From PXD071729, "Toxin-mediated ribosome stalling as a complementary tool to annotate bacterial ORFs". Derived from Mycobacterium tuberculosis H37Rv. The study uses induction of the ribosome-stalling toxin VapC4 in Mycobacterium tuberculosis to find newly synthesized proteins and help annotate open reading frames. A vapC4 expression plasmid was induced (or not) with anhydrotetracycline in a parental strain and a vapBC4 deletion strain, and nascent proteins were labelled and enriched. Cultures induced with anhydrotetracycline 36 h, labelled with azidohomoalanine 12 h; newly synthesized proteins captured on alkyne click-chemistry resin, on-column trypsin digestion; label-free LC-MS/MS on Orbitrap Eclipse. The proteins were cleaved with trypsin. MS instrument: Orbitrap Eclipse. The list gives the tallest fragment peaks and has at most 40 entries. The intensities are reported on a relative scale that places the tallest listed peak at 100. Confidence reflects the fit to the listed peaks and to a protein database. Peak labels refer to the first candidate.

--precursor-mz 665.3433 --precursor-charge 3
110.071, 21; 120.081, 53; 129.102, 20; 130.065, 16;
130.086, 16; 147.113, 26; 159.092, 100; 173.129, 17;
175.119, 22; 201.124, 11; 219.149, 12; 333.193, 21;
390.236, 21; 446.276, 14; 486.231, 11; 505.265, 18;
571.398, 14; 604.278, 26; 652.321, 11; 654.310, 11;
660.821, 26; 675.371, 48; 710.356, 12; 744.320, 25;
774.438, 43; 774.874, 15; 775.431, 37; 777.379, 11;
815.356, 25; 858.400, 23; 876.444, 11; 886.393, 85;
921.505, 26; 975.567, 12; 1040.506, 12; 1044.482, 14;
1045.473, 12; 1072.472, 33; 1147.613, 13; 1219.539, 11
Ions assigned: 147.113 y1 +K; 333.193 y2 +W; 446.276 y3 +I; 604.278 b11^2+; 660.821 b12^2+ +L; 710.356 b13^2+ +V; 774.874 b14^2+ +E; 129.102 y1-H2O; 130.086 y1-NH3; 110.071 imm H; 159.092 imm W
Best match: GALNHDERNEALVEIWK (90%)
Modified residues: none
Monoisotopic mass: 1993.0017 Da
Intensity explained: 31%
Protein match: DNA-directed RNA polymerase subunit beta' (rpoC, P9WGY7)
Precursor neutral mass: 1993.008 Da
Order taken from the database: G1-A11
Apparently also in the isolation window: RVDDEEAAWFVAVDSGVK, charge 3, m/z 664.99; its peaks: 390.236 y4; 486.231 b4; 505.265 y5; 675.371 y7; 744.320 b6; 774.438 y8; 815.356 b7; 886.393 b8; 921.505 y9; 1072.472 b9; 1219.539 b10